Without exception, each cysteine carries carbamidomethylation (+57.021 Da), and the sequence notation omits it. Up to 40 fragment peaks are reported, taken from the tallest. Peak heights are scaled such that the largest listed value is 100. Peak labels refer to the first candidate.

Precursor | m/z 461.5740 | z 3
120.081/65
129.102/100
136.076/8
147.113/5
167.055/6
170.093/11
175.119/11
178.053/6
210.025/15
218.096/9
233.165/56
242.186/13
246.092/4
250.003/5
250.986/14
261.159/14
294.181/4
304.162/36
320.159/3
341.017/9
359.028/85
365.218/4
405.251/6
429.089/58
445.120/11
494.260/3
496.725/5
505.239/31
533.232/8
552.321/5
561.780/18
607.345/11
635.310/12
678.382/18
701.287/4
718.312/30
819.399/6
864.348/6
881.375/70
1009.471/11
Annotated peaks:
| m/z | ion |
|---|---|
| 120.081 | immonium F |
| 136.076 | immonium Y |
| 175.119 | y1 |
| 233.165 | a2 |
| 242.186 | internal LK |
| 261.159 | b2 |
| 304.162 | y2 |
| 405.251 | internal LKY |
| 496.725 | y8-NH3²⁺ |
| 505.239 | y8²⁺ |
| 533.232 | y4 |
| 552.321 | internal FLKY |
| 561.780 | y9²⁺ |
| 635.310 | y10²⁺ |
| 701.287 | y6-NH3 |
| 718.312 | y6 |
| 864.348 | y7-NH3 |
| 881.375 | y7 |
| 1009.471 | y8 |
Candidate: LFLKYGQNDER
Chance of being right: 0.99
Chemical formula: C62H95N17O19 | Monoisotopic mass: 1381.6990 Da | Share of listed intensity explained: 51% | Protein: Small ribosomal subunit protein uS8 (rpsH, P66629) | Residues: 62-72

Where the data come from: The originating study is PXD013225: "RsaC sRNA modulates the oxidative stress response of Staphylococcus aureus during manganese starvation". Biological source: Staphylococcus aureus. Digestion was done with trypsin.